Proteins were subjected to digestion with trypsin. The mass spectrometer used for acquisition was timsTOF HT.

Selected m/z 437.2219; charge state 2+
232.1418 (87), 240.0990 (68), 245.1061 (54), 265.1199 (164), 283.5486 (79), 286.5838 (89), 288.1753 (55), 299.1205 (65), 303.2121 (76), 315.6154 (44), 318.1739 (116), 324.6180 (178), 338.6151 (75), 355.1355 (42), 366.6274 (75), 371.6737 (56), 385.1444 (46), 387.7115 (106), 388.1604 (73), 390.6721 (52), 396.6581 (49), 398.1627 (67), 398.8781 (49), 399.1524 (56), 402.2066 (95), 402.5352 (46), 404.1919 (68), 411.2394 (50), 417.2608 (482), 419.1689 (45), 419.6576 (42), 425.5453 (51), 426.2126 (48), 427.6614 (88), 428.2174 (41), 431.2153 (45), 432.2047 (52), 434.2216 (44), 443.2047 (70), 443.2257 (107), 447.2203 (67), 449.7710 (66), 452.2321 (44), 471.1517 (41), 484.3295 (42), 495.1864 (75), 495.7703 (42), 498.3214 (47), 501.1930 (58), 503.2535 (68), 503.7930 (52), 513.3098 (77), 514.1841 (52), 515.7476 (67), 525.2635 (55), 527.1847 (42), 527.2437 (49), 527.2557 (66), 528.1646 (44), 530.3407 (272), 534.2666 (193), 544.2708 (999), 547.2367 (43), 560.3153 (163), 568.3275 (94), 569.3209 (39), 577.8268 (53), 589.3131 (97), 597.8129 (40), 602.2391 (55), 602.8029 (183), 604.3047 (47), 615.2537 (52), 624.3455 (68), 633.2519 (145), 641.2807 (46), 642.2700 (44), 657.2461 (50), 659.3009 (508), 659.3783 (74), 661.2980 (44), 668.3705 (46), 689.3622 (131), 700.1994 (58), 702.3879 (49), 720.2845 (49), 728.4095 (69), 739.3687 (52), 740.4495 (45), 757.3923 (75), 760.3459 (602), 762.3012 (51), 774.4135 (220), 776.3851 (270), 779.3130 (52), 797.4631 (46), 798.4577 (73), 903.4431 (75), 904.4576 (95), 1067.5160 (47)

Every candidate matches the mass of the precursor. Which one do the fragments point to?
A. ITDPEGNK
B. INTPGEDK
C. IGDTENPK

A

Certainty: 0.98
Marked peaks:
ion	m/z
y(3)	318.17
y(4)	447.22
y(5)	544.27
y(6)	659.30
y(7)	760.35
y(5)-NH3	527.24
y(6)-H2O	641.28
y(6)-NH3	642.27
y(7)-H2O++	371.67
parent-H2O++	428.22
DPEG internal	399.15